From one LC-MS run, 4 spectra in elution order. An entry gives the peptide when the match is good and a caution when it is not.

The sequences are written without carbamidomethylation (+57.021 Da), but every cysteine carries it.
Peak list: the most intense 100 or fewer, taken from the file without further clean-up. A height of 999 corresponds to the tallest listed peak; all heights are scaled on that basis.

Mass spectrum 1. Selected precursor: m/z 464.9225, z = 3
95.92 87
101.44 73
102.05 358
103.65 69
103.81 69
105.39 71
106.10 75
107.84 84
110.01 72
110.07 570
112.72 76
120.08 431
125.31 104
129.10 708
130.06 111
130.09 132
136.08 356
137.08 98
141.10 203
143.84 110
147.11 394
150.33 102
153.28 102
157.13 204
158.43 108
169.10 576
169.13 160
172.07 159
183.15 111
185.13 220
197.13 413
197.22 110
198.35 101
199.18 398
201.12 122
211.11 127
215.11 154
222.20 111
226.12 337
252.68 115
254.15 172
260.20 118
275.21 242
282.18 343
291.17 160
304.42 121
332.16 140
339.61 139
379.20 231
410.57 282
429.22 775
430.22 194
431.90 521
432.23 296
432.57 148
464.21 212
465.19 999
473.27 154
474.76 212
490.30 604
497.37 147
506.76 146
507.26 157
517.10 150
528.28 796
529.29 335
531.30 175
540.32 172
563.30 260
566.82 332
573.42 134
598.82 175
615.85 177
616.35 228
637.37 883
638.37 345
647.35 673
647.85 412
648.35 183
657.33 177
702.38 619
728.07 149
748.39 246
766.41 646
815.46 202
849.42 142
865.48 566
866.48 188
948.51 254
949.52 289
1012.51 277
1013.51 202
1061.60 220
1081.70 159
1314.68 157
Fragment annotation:
y1 +K: 147.11
y2 +K: 275.21
y4 +TN: 490.30
y5 +F: 637.37
y6 +E: 766.41
y7 +V: 865.48
y8 +M[Oxidation]: 1012.51
y8++: 506.76
y9++ +I: 563.30
y10++ +A: 598.82
y11++ +P: 647.35
y11+++: 431.90
b2 +VP: 197.13
b5 +AIM[Oxidation]: 528.28
y1-H2O: 129.10
y1-NH3: 130.09
y4-NH3: 473.27
y6-H2O: 748.39
y8-CH4SO: 948.51
y8-CH4SO++: 474.76
y9-CH4SO: 1061.60
y9-CH4SO++: 531.30
y10-CH4SO++: 566.82
a2: 169.13
PAI internal: 282.18
AIM[Oxidation] internal: 332.16
PAIM[Oxidation] internal: 429.22
PAIM[Oxidation]VE internal: 657.33
immonium E: 102.05
immonium F: 120.08
PAIM[Oxidation] internal iso1: 430.22
y11+++ iso1: 432.23
y11+++ iso2: 432.57
y8++ iso1: 507.26
b5 iso1: 529.29
y5 iso1: 638.37
y11++ iso1: 647.85
y11++ iso2: 648.35
y7 iso1: 866.48
y8-CH4SO iso1: 949.52
y8 iso1: 1013.51
Proposed peptide: VPAIM[Oxidation]VEFTNKK (0.99)
Elemental formula: C63H105N15O18S
Share of listed intensity explained: 58%

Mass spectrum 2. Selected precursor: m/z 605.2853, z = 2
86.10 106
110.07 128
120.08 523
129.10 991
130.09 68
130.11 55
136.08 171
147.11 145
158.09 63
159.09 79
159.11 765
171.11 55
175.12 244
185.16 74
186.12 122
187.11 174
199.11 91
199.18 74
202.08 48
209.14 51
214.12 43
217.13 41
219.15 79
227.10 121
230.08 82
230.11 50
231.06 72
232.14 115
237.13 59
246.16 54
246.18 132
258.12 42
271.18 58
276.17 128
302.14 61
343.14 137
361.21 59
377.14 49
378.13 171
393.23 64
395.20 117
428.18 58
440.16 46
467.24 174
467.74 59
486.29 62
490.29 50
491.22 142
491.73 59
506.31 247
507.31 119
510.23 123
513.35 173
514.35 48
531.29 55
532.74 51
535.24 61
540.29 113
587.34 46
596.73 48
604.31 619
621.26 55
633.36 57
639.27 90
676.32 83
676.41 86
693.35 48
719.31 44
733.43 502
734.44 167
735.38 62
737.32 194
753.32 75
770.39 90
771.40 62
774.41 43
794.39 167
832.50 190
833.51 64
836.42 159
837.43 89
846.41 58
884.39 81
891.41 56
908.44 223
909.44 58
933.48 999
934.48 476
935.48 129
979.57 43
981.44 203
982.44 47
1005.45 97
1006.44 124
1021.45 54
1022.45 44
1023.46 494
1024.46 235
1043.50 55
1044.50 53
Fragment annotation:
y1 +R: 175.12
y2 +A: 246.16
y3 +F: 393.23
y4 +F: 540.29
y5 +H[Oxidation]: 693.35
y6 +T: 794.39
y7 +N: 908.44
y8 +D: 1023.46
b2 +SV: 187.11
b3 +D: 302.14
y1-NH3: 158.09
y5-NH3: 676.32
y7-NH3: 891.41
y8-H2O: 1005.45
y8-NH3: 1006.44
a2: 159.11
immonium H: 110.07
immonium F: 120.08
y7 iso1: 909.44
y8 iso1: 1024.46
Proposed peptide: SVDNTH[Oxidation]FFAR (0.90)
Elemental formula: C53H76N16O17
Share of listed intensity explained: 27%

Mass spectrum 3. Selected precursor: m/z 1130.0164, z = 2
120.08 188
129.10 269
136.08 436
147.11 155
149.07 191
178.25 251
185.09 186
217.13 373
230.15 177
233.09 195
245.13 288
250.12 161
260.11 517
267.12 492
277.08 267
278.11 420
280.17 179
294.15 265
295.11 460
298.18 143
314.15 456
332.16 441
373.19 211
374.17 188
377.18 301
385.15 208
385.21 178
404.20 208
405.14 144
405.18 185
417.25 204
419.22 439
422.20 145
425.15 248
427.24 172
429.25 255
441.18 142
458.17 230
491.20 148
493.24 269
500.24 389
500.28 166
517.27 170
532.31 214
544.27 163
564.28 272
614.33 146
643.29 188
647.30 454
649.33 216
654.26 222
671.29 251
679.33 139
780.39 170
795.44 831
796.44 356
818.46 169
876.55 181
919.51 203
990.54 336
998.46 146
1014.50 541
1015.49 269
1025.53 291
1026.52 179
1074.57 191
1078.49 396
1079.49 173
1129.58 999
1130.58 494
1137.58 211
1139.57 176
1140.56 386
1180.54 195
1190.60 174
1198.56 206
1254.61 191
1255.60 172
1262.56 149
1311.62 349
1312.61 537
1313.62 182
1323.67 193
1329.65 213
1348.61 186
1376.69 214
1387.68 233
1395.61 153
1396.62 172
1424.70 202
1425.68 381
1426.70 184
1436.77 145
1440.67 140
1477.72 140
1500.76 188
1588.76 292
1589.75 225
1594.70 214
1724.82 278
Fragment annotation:
y1 +K: 147.11
y6: 795.44
y8 +TE: 1025.53
y9 +N[Deamidated]: 1140.56
y11 +GD: 1312.61
y12 +I: 1425.68
y13 +Y: 1588.76
b2 +MY: 295.11
b3 +Y: 458.17
b5 +NV: 671.29
y1-H2O: 129.10
b5-NH3: 654.26
a2: 267.12
a5: 643.29
EPF internal: 374.17
YNV internal: 377.18
YYN internal: 441.18
PFEFK internal: 649.33
immonium F: 120.08
immonium Y: 136.08
y6 iso1: 796.44
y8 iso1: 1026.52
y11 iso1: 1313.62
y12 iso1: 1426.70
Proposed peptide: MYYNVYIGDN[Deamidated]TEPFEFKK (0.95)
Elemental formula: C106H147N21O32S
Share of listed intensity explained: 28%

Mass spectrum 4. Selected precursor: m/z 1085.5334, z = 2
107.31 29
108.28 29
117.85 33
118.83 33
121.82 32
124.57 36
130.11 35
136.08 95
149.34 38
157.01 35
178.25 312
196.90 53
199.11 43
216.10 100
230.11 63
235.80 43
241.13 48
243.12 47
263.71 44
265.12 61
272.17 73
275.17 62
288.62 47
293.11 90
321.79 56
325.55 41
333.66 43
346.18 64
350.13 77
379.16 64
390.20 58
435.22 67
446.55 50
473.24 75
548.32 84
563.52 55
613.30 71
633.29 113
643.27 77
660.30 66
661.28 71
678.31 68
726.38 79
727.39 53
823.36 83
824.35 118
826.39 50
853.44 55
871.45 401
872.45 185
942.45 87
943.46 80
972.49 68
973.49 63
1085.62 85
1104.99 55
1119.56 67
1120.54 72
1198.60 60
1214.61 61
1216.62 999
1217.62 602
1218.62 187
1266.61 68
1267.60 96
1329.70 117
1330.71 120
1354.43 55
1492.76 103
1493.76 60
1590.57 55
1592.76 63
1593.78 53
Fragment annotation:
y3 +GAK: 275.17
y4 +D: 390.20
y10: 972.49
y11 +F: 1119.56
y12 +P: 1216.62
y13 +I: 1329.70
y14 +Y: 1492.76
b2 +TN: 216.10
b3 +Y: 379.16
b6 +EGL: 678.31
b10: 1198.60
b6-H2O: 660.30
b6-NH3: 661.28
b7-H2O: 823.36
b7-NH3: 824.35
YEG internal: 350.13
immonium Y: 136.08
y10 iso1: 973.49
y12 iso1: 1217.62
y12 iso2: 1218.62
y13 iso1: 1330.71
y14 iso1: 1493.76
Proposed peptide: TNYEGLYIPFAPT[Dehydrated]SIMDGAK (0.20) / TNYEGLYIPFAPTS[Dehydrated]IMDGAK (0.15)
Too few site-determining ions to place the modification firmly.

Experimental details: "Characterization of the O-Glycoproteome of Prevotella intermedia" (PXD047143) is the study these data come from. The biological material was derived from Prevotella intermedia ATCC 25611 = DSM 20706. Conditions of this sample: strain: ATCC 25611. The digestion used trypsin. Spectra were acquired on Orbitrap Fusion Lumos.